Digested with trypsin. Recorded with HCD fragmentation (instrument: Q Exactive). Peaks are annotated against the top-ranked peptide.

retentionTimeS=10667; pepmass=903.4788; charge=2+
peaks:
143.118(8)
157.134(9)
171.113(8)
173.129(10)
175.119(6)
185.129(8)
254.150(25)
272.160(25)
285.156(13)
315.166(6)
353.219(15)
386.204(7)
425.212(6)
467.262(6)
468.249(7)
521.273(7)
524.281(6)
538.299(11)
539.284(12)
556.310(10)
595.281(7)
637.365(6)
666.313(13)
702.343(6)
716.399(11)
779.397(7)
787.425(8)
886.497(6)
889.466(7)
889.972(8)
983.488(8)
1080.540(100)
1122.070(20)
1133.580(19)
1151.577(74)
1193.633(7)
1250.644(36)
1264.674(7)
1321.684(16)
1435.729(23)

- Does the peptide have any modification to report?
  None to report.

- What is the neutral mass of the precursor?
  1804.943 Da; that is (m/z − 1.00728) times 2.

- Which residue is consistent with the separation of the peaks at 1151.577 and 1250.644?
  A gap of 99.067 fits valine (V), residue mass 99.068.

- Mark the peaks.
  {"143.12": "a2", "157.13": "int(IA-CO)", "171.11": "b2", "185.13": "int(IA)", "254.15": "b3-H2O", "272.16": "b3", "285.16": "int(VNA)", "315.17": "int(TVN)", "353.22": "b4-H2O", "386.20": "int(TVNA)", "467.26": "b5-H2O", "468.25": "b5-NH3", "538.30": "b6-H2O", "539.28": "b6-NH3", "556.31": "b6", "595.28": "y5", "637.37": "b7-H2O", "666.31": "y6", "779.40": "y7", "983.49": "y9", "1080.54": "y10", "1151.58": "y11", "1250.64": "y12", "1321.68": "y13", "1435.73": "y14"}

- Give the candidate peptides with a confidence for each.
  #1 GITVNAVAPGFIATDMTK [0.99]

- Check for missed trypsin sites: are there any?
  None present.

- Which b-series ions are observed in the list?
  b2, b3 and b6.

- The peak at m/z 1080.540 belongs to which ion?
  For m/z 1080.540, the assignment is y10: the last 10 residues (PGFIATDMTK), charge 1+.

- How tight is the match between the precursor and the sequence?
  By calculation the m/z is 903.4769, which means an error of +2.1 ppm.